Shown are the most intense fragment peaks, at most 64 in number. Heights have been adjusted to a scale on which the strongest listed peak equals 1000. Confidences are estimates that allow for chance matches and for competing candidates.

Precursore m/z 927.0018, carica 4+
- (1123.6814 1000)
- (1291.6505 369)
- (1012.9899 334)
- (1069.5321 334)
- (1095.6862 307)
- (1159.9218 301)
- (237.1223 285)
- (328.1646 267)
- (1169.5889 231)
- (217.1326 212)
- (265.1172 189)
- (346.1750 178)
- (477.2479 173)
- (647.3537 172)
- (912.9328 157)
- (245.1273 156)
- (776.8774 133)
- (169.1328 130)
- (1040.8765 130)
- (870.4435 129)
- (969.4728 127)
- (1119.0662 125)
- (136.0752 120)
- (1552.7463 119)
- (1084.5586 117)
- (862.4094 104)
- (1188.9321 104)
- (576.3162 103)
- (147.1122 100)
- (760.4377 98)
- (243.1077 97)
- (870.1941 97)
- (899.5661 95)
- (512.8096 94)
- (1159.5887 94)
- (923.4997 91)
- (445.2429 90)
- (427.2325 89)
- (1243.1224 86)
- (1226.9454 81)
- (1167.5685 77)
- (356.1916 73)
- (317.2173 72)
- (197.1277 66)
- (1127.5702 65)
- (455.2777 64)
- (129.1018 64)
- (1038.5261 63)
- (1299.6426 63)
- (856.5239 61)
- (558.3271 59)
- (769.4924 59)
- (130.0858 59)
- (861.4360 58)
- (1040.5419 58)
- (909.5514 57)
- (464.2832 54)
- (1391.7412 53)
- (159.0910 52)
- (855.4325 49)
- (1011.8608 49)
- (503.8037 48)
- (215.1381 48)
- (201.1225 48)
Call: LTLTRLASAPVPFTVLSLTGNPC[Carbamidomethyl]KEDYLAVC[Carbamidomethyl]GLK [confident]
PTMs: carbamidomethylation on C23 and carbamidomethylation on C31
Chemical formula: C166H274N42O49S2
Matched intensity: 74%
Backbone bonds with an ion: 25 of 33
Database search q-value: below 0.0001
Neutral mass: 3703.978 Da
Fragment matches: y1-18 (129.1018) | y1-17 (130.0858) | immonium Y (136.0752) | y1 (147.1122) | b2-18 (197.1277) | internal TV (201.1225) | b2 (215.1381) | internal PF-28 (217.1326) | internal PF (245.1273) | y3 (317.2173) | internal PFT-18 (328.1646) | internal PFT (346.1750) | internal VPFT (445.2429) | b9-18(2+) (455.2777) | b9(2+) (464.2832) | y4 (477.2479) | b10-18(2+) (503.8037) | b10(2+) (512.8096) | internal PFTVL (558.3271) | y5 (576.3162) | y6 (647.3537) | y7 (760.4377) | b7 (769.4924) | y13(2+) (776.8774) | b8 (856.5239) | y23(3+) (861.4360) | y15(2+) (862.4094) | b9-18 (909.5514) | y16(2+) (912.9328) | y8 (923.4997) | y17(2+) (969.4728) | y18(2+) (1012.9899) | y9 (1038.5261) | y29(3+) (1040.8765) | y19(2+) (1069.5321) | a11 (1095.6862) | y20(2+) (1119.0662) | b11 (1123.6814) | y10 (1167.5685) | y21(2+) (1169.5889) | y22(2+) (1243.1224) | y23(2+) (1291.6505) | b26(2+) (1391.7412) | y13 (1552.7463)

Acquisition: The digestion used trypsin. Peptides were fragmented with HCD and the spectra were recorded on Orbitrap Exploris 480.